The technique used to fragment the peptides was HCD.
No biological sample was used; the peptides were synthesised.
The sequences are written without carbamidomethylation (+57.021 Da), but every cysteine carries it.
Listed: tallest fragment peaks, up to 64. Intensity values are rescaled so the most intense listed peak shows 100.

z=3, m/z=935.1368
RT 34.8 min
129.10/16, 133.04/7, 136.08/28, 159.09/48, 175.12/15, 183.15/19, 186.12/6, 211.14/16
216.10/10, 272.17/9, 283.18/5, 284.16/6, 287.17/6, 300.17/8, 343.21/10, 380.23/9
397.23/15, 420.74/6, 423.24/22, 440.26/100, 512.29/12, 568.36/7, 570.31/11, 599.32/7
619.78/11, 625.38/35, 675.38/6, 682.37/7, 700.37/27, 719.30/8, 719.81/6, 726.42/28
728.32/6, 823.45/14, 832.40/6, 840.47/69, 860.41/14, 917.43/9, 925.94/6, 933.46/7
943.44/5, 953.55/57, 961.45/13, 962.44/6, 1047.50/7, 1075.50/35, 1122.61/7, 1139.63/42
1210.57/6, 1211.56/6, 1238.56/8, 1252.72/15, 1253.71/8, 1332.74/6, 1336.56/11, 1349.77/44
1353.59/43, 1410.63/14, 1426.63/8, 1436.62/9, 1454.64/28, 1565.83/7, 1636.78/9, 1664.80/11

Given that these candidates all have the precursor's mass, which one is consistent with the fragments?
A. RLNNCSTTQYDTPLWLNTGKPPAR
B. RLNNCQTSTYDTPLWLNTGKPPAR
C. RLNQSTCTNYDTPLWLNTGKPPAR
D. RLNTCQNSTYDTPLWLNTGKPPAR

Answer: C (RLNQSTCTNYDTPLWLNTGKPPAR). Matched b and y fragment ions: 23 for A, 23 for B, 29 for C and 23 for D.

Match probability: 0.99
Fragment annotation:
imm C(cam): 133.04
imm Y: 136.08
imm W: 159.09
y1: 175.12
PL-CO internal: 183.15
GK internal: 186.12
PL internal: 211.14
QS internal: 216.10
GKP internal: 283.18
TGK internal: 287.17
b5++: 300.17
y3: 343.21
GKPP internal: 380.23
PLW internal: 397.23
y8++: 420.74
y4-NH3: 423.24
y4: 440.26
b4: 512.29
y5: 568.36
y10++: 570.31
b5: 599.32
b10++: 619.78
y6: 625.38
y12++: 675.38
b6-H2O: 682.37
b6: 700.37
b12-NH3++: 719.30
y7: 726.42
y8-NH3: 823.45
y8: 840.47
b7: 860.41
b15-NH3++: 917.43
b15++: 925.94
a8: 933.46
b8-H2O: 943.44
y9: 953.55
b8: 961.45
a9: 1047.50
b9: 1075.50
y10-NH3: 1122.61
y10: 1139.63
y21++: 1210.57
b10: 1238.56
y11: 1252.72
y12-NH3: 1332.74
b11-NH3: 1336.56
y12: 1349.77
b11: 1353.59
a12: 1426.63
b12-H2O: 1436.62
b12: 1454.64
y14: 1565.83
a14: 1636.78
b14: 1664.80